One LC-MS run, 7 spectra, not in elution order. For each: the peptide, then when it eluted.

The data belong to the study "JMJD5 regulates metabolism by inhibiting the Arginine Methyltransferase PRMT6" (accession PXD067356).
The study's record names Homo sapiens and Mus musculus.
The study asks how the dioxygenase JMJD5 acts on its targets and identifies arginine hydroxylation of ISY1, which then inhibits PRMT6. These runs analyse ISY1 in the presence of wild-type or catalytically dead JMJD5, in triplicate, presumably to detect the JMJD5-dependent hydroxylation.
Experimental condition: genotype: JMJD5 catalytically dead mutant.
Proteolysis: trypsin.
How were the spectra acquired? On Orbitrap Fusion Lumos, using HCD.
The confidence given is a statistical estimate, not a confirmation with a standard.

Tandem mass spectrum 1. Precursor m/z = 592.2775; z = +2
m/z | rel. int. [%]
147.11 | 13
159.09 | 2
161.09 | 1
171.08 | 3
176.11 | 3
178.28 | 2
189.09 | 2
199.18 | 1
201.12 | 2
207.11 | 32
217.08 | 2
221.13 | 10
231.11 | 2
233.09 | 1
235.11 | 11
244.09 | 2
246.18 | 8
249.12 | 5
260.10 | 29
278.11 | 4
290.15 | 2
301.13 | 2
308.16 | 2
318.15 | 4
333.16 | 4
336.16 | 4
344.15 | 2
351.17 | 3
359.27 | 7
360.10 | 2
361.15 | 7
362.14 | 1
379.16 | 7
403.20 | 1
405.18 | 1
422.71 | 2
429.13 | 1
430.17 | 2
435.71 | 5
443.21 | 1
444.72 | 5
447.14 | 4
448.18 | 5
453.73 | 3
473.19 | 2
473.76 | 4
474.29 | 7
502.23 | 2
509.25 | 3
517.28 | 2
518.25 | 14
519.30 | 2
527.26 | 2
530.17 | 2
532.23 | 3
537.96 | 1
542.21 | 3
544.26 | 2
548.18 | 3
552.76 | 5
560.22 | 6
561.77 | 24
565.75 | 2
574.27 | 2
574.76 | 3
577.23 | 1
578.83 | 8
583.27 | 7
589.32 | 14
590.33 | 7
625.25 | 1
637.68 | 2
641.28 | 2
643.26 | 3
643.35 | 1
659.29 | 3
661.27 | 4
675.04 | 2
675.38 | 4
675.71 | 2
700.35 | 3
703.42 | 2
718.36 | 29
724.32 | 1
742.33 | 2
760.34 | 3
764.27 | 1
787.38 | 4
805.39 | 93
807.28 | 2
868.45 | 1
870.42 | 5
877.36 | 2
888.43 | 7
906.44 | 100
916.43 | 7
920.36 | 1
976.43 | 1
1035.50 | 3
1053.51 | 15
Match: [Carbamyl]-SFTSEDDLVK
Certainty: 85%
Matched peaks:
* 147.11 = y1
* 161.09 = internal TS-CO
* 171.08 = internal TS-H2O
* 189.09 = internal TS
* 217.08 = internal SE
* 221.13 = internal FT-CO
* 231.11 = internal FT-H2O
* 246.18 = y2
* 249.12 = internal FT
* 260.10 = b2-H2O
* 278.11 = b2
* 318.15 = internal FTS-H2O
* 336.16 = internal FTS
* 344.15 = internal DDL
* 351.17 = a3
* 359.27 = y3
* 360.10 = internal EDD
* 361.15 = b3-H2O
* 379.16 = b3
* 403.20 = y7^2
* 443.21 = internal DDLV
* 444.72 = y8-H2O^2
* 447.14 = internal SEDD
* 448.18 = b4-H2O
* 453.73 = y8^2
* 473.19 = internal EDDL
* 474.29 = y4
* 518.25 = y9-H2O^2
* 527.26 = y9^2
* 577.23 = b5-H2O
* 583.27 = p-H2O^2
* 589.32 = y5
* 700.35 = y6-H2O
* 718.36 = y6
* 787.38 = y7-H2O
* 805.39 = y7
* 807.28 = b7-H2O
* 888.43 = y8-H2O
* 906.44 = y8
* 920.36 = b8-H2O
* 1035.50 = y9-H2O
* 1053.51 = y9
RT (min): 35.6

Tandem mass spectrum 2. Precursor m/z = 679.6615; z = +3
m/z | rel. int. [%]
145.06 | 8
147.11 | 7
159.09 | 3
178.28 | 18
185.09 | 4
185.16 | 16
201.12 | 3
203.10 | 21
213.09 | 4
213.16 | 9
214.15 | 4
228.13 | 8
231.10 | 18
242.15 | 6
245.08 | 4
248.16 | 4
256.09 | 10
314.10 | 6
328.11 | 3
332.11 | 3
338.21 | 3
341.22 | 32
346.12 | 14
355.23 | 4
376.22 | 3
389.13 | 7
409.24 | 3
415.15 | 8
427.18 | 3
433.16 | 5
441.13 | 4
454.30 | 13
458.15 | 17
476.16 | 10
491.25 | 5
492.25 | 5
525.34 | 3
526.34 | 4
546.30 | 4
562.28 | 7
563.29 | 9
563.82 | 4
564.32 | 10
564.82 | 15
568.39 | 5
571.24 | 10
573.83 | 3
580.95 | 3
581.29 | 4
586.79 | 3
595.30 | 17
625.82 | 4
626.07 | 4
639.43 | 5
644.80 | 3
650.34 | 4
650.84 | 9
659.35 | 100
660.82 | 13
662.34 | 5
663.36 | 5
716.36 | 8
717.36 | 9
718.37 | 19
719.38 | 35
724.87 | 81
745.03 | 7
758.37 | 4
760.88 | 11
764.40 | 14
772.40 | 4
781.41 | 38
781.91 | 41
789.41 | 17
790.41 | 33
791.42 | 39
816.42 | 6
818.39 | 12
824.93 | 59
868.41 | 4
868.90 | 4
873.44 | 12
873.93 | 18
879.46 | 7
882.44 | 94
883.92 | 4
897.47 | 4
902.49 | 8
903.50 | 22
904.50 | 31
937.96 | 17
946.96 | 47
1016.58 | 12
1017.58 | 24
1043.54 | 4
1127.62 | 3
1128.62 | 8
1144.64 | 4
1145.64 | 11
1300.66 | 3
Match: [Carbamyl]-TEDSLMPEEEFLRRNK
Certainty: 85%
Matched peaks:
* 145.06 = b1
* 147.11 = y1
* 201.12 = internal SL
* 245.08 = internal ED
* 256.09 = b2-H2O
* 314.10 = internal EDS-H2O
* 332.11 = internal EDS
* 389.13 = b3
* 458.15 = b4-H2O
* 476.16 = b4
* 546.30 = y8^2
* 571.24 = b5-H2O
* 650.34 = y10-H2O^2
* 650.84 = y10-NH3^2
* 659.35 = y10^2
* 716.36 = y11-NH3^2
* 724.87 = y11^2
* 772.40 = y12-H2O^2
* 781.41 = y12^2
* 781.91 = y12^2 M+1
* 816.42 = y13-NH3^2
* 824.93 = y13^2
* 873.44 = y14-H2O^2
* 873.93 = y14-NH3^2
* 882.44 = y14^2
* 937.96 = y15-H2O^2
* 946.96 = y15^2
* 1300.66 = y10-NH3
RT (min): 39.1

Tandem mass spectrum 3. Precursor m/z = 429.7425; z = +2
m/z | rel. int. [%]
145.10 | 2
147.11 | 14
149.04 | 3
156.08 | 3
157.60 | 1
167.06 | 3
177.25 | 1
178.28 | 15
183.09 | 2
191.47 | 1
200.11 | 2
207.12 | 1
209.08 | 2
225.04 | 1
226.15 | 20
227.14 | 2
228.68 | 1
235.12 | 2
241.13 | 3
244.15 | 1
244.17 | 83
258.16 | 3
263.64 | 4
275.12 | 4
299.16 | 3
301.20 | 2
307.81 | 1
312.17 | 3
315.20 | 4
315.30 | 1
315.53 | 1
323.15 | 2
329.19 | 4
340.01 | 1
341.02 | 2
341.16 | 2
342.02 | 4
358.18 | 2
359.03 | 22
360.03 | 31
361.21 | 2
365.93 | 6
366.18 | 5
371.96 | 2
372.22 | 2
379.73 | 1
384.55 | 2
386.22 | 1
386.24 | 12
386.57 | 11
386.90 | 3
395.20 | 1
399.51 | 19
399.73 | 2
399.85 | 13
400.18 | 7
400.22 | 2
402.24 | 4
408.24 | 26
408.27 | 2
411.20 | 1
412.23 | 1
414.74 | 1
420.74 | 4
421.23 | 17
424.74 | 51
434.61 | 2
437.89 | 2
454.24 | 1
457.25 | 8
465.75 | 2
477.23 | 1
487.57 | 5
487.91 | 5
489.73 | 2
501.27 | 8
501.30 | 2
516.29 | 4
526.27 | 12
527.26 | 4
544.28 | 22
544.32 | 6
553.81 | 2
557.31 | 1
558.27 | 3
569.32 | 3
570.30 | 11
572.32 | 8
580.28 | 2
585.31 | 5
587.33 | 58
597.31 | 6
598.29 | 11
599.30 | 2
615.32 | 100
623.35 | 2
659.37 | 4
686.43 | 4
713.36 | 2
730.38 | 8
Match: [Carbamyl]-RSAVSAPK
Certainty: 90%
Matched peaks:
* 147.11 = y1
* 200.11 = b1
* 226.15 = y2-H2O
* 227.14 = y2-NH3
* 244.17 = y2
* 263.64 = b5-H2O^2
* 299.16 = b6-H2O^2
* 315.20 = y3
* 341.16 = b3-NH3
* 358.18 = b3
* 402.24 = y4
* 420.74 = p-H2O^2
* 421.23 = p-NH3^2
* 457.25 = b4
* 501.30 = y5
* 516.29 = a5
* 526.27 = b5-H2O
* 527.26 = b5-NH3
* 544.28 = b5
* 587.33 = a6
* 597.31 = b6-H2O
* 598.29 = b6-NH3
* 615.32 = b6
* 659.37 = y7
RT (min): 14.0

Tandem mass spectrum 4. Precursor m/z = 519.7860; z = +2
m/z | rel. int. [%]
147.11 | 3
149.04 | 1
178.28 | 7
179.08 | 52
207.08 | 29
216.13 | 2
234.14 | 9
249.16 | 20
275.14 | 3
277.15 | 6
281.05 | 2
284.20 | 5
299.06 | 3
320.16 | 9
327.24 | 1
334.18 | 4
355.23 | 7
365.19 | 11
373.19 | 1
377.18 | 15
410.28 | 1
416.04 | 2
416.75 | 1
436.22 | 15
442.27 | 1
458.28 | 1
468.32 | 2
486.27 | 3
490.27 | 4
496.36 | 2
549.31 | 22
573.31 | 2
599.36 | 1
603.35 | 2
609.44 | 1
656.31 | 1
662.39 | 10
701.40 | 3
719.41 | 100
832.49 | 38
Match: [Carbamyl]-YLGLLAMSK
Certainty: 90%
Matched peaks:
* 147.11 = y1
* 179.08 = a1
* 207.08 = b1
* 216.13 = y2-H2O
* 234.14 = y2
* 284.20 = internal LGL
* 320.16 = b2
* 355.23 = internal GLLA
* 365.19 = y3
* 377.18 = b3
* 416.75 = y8^2
* 436.22 = y4
* 490.27 = b4
* 549.31 = y5
* 603.35 = b5
* 662.39 = y6
* 701.40 = y7-H2O
* 719.41 = y7
* 832.49 = y8
RT (min): 53.1

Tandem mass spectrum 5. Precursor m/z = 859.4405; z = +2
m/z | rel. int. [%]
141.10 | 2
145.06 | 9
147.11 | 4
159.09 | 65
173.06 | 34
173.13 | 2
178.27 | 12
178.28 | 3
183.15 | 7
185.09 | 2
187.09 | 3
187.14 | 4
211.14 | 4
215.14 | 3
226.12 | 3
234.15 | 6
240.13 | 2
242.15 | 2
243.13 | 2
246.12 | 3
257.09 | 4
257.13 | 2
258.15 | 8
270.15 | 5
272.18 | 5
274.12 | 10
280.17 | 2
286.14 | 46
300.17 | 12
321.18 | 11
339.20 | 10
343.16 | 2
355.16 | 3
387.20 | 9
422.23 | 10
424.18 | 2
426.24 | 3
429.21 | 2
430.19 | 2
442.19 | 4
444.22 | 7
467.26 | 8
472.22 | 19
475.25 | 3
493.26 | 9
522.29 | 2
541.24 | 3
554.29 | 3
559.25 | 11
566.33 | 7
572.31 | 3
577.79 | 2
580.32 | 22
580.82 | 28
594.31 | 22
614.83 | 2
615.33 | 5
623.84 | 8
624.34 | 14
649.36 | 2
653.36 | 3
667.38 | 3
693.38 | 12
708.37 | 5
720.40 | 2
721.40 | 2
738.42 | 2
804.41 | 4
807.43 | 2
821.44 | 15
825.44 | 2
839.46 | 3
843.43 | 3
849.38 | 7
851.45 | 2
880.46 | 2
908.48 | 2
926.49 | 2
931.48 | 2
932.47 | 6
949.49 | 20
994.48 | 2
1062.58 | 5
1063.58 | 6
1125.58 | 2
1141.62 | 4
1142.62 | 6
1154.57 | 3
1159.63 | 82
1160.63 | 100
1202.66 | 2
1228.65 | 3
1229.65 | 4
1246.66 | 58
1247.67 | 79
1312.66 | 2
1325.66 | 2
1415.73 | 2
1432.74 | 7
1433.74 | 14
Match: [Carbamyl]-ELWSPIQQVTATSSK
Certainty: 90%
Matched peaks:
* 145.06 = a1
* 147.11 = y1
* 159.09 = imm. W
* 173.06 = b1
* 183.15 = internal PI-CO
* 185.09 = internal SP
* 211.14 = internal PI
* 234.15 = y2
* 242.15 = internal IQ
* 246.12 = internal WS-CO
* 257.13 = internal QQ
* 258.15 = a2
* 272.18 = internal LW-CO
* 274.12 = internal WS
* 286.14 = b2
* 300.17 = internal LW
* 321.18 = y3
* 339.20 = internal PIQ
* 387.20 = internal LWS
* 422.23 = y4
* 426.24 = internal SPIQ
* 444.22 = a3
* 467.26 = internal PIQQ
* 472.22 = b3
* 475.25 = y9^2
* 493.26 = y5
* 541.24 = b4-H2O
* 559.25 = b4
* 566.33 = internal PIQQV
* 580.32 = y11^2
* 580.82 = y11^2 M+1
* 594.31 = y6
* 614.83 = y12-H2O^2
* 623.84 = y12^2
* 667.38 = internal PIQQVT
* 693.38 = y7
* 804.41 = y8-NH3
* 821.44 = y8
* 931.48 = y9-H2O
* 932.47 = y9-NH3
* 949.49 = y9
* 1062.58 = y10
* 1063.58 = y10 M+1
* 1141.62 = y11-H2O
* 1159.63 = y11
* 1160.63 = y11 M+1
* 1228.65 = y12-H2O
* 1229.65 = y12-NH3
* 1246.66 = y12
* 1247.67 = y12 M+1
* 1415.73 = y13-NH3
* 1432.74 = y13
RT (min): 48.9

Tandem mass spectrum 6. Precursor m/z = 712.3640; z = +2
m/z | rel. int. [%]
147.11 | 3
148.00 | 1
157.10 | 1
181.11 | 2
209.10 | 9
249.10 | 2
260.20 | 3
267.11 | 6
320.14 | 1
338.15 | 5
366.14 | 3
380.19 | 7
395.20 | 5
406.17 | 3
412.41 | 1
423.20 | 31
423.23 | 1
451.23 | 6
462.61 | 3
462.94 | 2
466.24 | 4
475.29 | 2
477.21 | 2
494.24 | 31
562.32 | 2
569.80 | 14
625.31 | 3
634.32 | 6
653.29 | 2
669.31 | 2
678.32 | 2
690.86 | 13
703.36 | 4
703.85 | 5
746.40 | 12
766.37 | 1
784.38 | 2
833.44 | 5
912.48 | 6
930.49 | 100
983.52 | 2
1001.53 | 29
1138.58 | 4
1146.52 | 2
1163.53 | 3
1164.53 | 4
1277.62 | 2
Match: [Carbamyl]-IEHAPSPSSGGTLK
Certainty: 85%
Matched peaks:
* 147.11 = y1
* 157.10 = b1
* 181.11 = internal HA-CO
* 209.10 = internal HA
* 249.10 = internal EH-H2O
* 260.20 = y2
* 267.11 = internal EH
* 320.14 = internal EHA-H2O
* 338.15 = internal EHA
* 395.20 = a3
* 423.20 = b3
* 466.24 = a4
* 475.29 = y5
* 494.24 = b4
* 562.32 = y6
* 569.80 = y12^2
* 625.31 = y13-H2O^2
* 634.32 = y13^2
* 678.32 = b6
* 703.36 = p-H2O^2
* 703.85 = p-NH3^2
* 746.40 = y8
* 833.44 = y9
* 912.48 = y10-H2O
* 930.49 = y10
* 983.52 = y11-H2O
* 1001.53 = y11
* 1138.58 = y12
* 1146.52 = b12-H2O
* 1164.53 = b12
* 1277.62 = b13
RT (min): 27.5

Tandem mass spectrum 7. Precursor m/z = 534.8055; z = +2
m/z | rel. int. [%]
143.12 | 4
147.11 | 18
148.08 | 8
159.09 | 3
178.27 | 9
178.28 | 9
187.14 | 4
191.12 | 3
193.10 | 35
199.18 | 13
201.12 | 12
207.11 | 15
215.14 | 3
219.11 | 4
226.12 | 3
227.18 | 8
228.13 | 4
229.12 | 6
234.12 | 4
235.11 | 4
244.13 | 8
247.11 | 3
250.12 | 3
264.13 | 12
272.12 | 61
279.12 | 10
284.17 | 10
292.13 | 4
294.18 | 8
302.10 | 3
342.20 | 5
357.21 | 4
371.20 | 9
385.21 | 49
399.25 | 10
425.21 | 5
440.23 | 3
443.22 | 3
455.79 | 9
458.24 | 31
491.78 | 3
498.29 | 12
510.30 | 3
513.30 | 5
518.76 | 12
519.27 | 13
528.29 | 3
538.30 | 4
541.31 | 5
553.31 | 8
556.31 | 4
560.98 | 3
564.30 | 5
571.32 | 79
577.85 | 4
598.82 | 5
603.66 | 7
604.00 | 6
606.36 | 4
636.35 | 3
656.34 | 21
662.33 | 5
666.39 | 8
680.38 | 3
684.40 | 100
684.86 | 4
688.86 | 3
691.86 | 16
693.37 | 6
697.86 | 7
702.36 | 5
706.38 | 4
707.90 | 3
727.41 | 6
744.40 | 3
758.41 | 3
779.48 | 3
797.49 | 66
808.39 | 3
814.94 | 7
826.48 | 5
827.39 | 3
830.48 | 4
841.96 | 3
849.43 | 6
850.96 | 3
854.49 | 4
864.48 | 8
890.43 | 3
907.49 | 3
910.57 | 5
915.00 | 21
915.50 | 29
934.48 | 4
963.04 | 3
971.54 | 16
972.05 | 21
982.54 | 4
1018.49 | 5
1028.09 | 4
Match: [Carbamyl]-DILILSSHK
Certainty: 90%
Matched peaks:
* 147.11 = y1
* 199.18 = internal IL-CO
* 201.12 = internal LS
* 227.18 = internal IL
* 244.13 = a2
* 272.12 = b2
* 284.17 = y2
* 357.21 = a3
* 371.20 = y3
* 385.21 = b3
* 399.25 = y7^2
* 425.21 = internal LSSH
* 440.23 = y4-H2O
* 455.79 = y8^2
* 458.24 = y4
* 498.29 = b4
* 553.31 = y5-H2O
* 571.32 = y5
* 666.39 = y6-H2O
* 684.40 = y6
* 779.48 = y7-H2O
* 797.49 = y7
* 910.57 = y8
RT (min): 39.0